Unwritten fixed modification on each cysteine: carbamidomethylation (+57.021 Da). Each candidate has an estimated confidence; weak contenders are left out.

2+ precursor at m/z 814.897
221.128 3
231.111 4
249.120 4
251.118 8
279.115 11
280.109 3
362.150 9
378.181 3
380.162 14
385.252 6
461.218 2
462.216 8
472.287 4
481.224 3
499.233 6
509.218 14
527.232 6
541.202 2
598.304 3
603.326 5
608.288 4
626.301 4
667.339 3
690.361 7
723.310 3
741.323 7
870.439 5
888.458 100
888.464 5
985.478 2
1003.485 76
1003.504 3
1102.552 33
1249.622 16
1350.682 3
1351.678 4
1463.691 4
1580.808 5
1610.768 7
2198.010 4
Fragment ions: 385.252 -> y3 +PLR | 472.287 -> y4 +S | 603.326 -> y5 +M | 690.361 -> y6 +S | 888.458 -> y8 +PT | 1003.485 -> y9 +D | 1102.552 -> y10 +V | 1249.622 -> y11 +F | 1350.682 -> y12 +T | 279.115 -> b2 +MF | 380.162 -> b3 +T | 527.232 -> b4 +F | 626.301 -> b5 +V | 741.323 -> b6 +D | 870.439 -> y8-H2O | 985.478 -> y9-H2O | 362.150 -> b3-H2O | 509.218 -> b4-H2O | 608.288 -> b5-H2O | 723.310 -> b6-H2O | 251.118 -> a2 | 499.233 -> a4 | 598.304 -> a5 | 1351.678 -> y12 isotope
Proposed sequence: MFTFVDPTSMSPLR, high
Mods: none
Chemical formula: C73H113N17O21S2
Monoisotopic mass: 1627.7738 Da
Bonds covered: 9 of 13
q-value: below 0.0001
Measured neutral mass: 1627.779 Da
Residues whose order the peaks leave open: M1-F2, P7-T8, P12-R14

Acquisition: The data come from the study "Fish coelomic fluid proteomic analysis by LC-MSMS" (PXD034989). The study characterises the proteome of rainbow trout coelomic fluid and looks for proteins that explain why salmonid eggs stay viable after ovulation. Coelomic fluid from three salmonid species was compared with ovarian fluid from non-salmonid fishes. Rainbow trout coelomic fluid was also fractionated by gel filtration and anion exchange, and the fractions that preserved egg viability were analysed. Digestion protease: trypsin. Note that the instrument was timsTOF Pro.